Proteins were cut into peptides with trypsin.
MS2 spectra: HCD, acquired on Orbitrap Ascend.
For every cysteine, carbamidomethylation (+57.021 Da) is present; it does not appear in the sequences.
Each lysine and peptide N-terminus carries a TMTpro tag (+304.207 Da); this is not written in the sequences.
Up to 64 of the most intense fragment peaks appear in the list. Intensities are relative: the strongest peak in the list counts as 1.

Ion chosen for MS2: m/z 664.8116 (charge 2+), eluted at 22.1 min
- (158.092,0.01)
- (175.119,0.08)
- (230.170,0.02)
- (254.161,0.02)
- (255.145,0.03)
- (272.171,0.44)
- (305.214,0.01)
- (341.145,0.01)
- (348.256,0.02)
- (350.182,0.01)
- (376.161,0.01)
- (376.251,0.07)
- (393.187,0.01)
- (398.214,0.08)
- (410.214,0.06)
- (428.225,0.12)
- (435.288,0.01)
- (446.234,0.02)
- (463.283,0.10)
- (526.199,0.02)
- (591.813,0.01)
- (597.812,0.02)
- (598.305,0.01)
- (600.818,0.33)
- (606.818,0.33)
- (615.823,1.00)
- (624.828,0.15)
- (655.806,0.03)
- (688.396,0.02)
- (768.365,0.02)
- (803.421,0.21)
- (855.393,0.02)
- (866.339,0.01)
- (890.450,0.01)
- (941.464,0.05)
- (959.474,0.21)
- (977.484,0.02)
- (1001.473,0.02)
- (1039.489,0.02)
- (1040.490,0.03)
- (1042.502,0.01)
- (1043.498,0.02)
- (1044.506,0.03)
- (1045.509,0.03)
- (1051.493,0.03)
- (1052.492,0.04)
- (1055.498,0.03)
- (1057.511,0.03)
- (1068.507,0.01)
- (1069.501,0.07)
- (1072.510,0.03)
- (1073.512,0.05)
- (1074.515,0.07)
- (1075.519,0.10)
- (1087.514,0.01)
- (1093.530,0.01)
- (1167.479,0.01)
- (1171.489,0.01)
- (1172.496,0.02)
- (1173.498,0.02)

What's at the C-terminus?
It is arginine (R).

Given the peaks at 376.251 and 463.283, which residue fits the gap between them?
A gap of 87.032 fits serine (S), residue mass 87.032.

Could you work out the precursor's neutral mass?
1327.609 Da [(m/z − 1.00728) × 2].

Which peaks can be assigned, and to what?
175.119 [y1]; 272.171 [y2]; 526.199 [y4]; 866.339 [y7]; 376.251 [b1]; 463.283 [b2]; 688.396 [b4]; 803.421 [b5]; 890.450 [b6]; 158.092 [y1-17]; 254.161 [y2-18]; 255.145 [y2-17]; 428.225 [y4-98]; 768.365 [y7-98]; 855.393 [y8-98]; 959.474 [b7-98]; 348.256 [a1]; 435.288 [a2]; 615.823 [precursor-98(2+)]; 655.806 [precursor-18(2+)]; 341.145 [int PQD]; 305.214 [whole tag]

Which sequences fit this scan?
ASPQDSS[Phospho]PR
Posterior probability: 0.99

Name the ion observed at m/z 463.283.
m/z 463.283, ion b2, the first 2 residues (AS), charge 1+.

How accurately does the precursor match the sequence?
With a calculated m/z of 664.8120, the error comes to -0.6 ppm.

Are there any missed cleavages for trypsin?
It has none.

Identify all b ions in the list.
b1, b2, b4, b5 and b6.